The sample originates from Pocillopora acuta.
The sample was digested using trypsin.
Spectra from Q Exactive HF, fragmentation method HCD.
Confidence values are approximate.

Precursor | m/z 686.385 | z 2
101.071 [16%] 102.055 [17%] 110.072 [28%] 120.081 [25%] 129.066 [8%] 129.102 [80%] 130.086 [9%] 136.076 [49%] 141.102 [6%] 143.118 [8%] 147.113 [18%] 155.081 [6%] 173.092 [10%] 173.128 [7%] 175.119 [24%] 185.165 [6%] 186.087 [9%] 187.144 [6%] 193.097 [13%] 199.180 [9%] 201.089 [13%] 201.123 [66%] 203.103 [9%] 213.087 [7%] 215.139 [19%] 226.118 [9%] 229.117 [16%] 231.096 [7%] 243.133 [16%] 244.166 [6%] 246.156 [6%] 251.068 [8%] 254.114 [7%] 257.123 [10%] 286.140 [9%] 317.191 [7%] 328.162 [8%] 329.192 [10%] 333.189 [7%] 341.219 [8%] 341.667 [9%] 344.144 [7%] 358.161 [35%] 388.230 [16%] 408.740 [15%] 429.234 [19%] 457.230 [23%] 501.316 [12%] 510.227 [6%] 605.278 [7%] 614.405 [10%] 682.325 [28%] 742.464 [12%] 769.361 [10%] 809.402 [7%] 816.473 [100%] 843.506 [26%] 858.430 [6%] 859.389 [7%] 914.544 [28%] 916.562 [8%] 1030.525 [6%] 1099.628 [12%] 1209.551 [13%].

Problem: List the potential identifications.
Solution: LEDVVPYKVPGR
Reliability: 0.99

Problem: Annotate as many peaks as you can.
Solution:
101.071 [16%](?) 102.055 [17%](immonium E) 110.072 [28%](?) 120.081 [25%](?) 129.066 [8%](?) 129.102 [80%](?) 130.086 [9%](?) 136.076 [49%](immonium Y) 141.102 [6%](?) 143.118 [8%](?) 147.113 [18%](?) 155.081 [6%](?) 173.092 [10%](?) 173.128 [7%](?) 175.119 [24%](y1) 185.165 [6%](?) 186.087 [9%](?) 187.144 [6%](?) 193.097 [13%](?) 199.180 [9%](?) 201.089 [13%](?) 201.123 [66%](?) 203.103 [9%](?) 213.087 [7%](?) 215.139 [19%](a2) 226.118 [9%](?) 229.117 [16%](?) 231.096 [7%](?) 243.133 [16%](b2) 244.166 [6%](?) 246.156 [6%](?) 251.068 [8%](?) 254.114 [7%](?) 257.123 [10%](?) 286.140 [9%](?) 317.191 [7%](?) 328.162 [8%](?) 329.192 [10%](y3) 333.189 [7%](?) 341.219 [8%](?) 341.667 [9%](?) 344.144 [7%](int. EDV) 358.161 [35%](b3) 388.230 [16%](?) 408.740 [15%](y7^2) 429.234 [19%](a4) 457.230 [23%](b4) 501.316 [12%](?) 510.227 [6%](?) 605.278 [7%](?) 614.405 [10%](?) 682.325 [28%](?) 742.464 [12%](?) 769.361 [10%](?) 809.402 [7%](?) 816.473 [100%](y7) 843.506 [26%](?) 858.430 [6%](?) 859.389 [7%](?) 914.544 [28%](?) 916.562 [8%](?) 1030.525 [6%](?) 1099.628 [12%](?) 1209.551 [13%](?).

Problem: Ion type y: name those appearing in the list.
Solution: y1, y3 and y7.

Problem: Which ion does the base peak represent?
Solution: Ion: y7. m/z: 816.473. Corresponds to the last 7 residues (PYKVPGR), charge 1+.